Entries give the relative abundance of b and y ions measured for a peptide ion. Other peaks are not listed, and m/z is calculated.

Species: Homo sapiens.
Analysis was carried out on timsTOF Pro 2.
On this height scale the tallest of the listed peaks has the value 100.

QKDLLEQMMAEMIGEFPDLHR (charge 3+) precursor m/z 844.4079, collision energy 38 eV
312.178  52 <y2>, 319.174  53 <y5^2>,
372.188  11 <b3>, 425.262  43 <y3>,
485.741  100 <y8^2>, 493.752  27 <b8^2>,
540.289  44 <y4>, 542.283  35 <y9^2>,
598.356  45 <b5>, 637.342  50 <y5>,
659.312  50 <b11^2>, 724.833  21 <b12^2>,
727.398  23 <b6>, 784.410  41 <y6>,
855.457  27 <b7>, 913.453  34 <y7>,
970.474  42 <y8>, 986.498  55 <b8>,
1023.976  45 <y17^2>, 1083.558  11 <y9>,
1188.575  48 <b10>, 1214.599  26 <y10>,
1448.658  10 <b12>

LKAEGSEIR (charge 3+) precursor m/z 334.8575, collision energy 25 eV
288.203  69 <y2>, 417.246  62 <y3>,
445.241  100 <y8^2>, 504.278  17 <y4>,
561.299  32 <y5>, 690.342  83 <y6>,
761.379  68 <y7>

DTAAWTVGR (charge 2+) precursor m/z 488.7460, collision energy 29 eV
217.082  54 <b2>, 331.209  36 <y3>,
432.257  15 <y4>, 545.235  31 <b5>,
618.336  77 <y5>, 689.373  100 <y6>,
760.410  28 <y7>

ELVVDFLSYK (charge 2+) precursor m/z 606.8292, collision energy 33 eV
243.134  28 <b2>, 310.176  44 <y2>,
342.202  28 <b3>, 397.208  44 <y3>,
441.271  27 <b4>, 510.292  46 <y4>,
657.361  44 <y5>, 772.388  100 <y6>,
871.456  47 <y7>, 970.524  62 <y8>

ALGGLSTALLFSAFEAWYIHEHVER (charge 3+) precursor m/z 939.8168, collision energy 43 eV
299.171  51 <b4>, 403.230  33 <y3>,
540.289  14 <y4>, 600.335  64 <b7>,
634.812  33 <y9^2>, 669.331  64 <y5>,
808.386  63 <y12^2>, 843.905  43 <y13^2>,
887.421  13 <y14^2>, 960.955  13 <y15^2>,
1074.039  58 <y17^2>, 1075.059  51 <b20^2>,
1082.538  32 <y8>, 1109.558  100 <y18^2>,
1160.081  36 <y19^2>, 1203.598  42 <y20^2>,
1268.617  14 <y9>, 1317.161  14 <y23^2>

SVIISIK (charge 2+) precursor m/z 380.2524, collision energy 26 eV
260.197  16 <y2>, 300.192  14 <b3>,
347.229  100 <y3>, 413.276  16 <b4>,
460.313  45 <y4>, 573.397  53 <y5>,
672.465  11 <y6>